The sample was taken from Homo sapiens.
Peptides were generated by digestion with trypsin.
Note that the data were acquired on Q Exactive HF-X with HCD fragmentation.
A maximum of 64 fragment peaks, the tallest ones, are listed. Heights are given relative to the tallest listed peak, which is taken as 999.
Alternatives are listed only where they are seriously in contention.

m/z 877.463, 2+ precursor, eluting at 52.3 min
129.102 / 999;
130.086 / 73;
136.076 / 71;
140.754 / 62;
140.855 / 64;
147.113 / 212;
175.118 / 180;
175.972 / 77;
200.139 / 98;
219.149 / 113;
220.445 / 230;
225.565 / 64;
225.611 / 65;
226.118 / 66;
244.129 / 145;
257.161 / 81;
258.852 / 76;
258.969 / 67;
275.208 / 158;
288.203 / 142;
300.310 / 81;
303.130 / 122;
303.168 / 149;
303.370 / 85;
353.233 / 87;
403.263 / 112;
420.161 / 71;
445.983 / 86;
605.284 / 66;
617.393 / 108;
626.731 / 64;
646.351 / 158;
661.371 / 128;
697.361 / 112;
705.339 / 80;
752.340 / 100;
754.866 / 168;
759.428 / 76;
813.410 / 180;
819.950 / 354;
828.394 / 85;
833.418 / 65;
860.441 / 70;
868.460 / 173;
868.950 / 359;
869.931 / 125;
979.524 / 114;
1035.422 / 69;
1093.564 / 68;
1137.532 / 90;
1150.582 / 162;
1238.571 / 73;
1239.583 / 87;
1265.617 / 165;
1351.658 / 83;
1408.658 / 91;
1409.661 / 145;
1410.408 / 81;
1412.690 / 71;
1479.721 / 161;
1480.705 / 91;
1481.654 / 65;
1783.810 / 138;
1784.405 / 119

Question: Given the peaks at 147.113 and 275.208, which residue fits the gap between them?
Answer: Difference 128.095, in line with lysine (K) (residue mass 128.095).

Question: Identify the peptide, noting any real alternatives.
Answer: DREGFFTNGLTLGAKK
How sure: 0.99

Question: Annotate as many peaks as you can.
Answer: 129.102 y1-H2O; 130.086 y1-NH3; 147.113 y1; 257.161 internal GAK; 275.208 y2; 403.263 y4; 617.393 y6; 752.340 b6; 819.950 y15^2; 868.460 p-H2O^2; 868.950 p-NH3^2; 1137.532 b10; 1238.571 b11; 1239.583 b11 isotope; 1351.658 b12; 1479.721 b14
Likely co-fragmented peptide: VFDKDGNGYISAAELR (2+, m/z 877.94): 175.118 y1; 288.203 y2; 646.351 y6; 979.524 y9; 1093.564 y10; 1150.582 y11; 1265.617 y12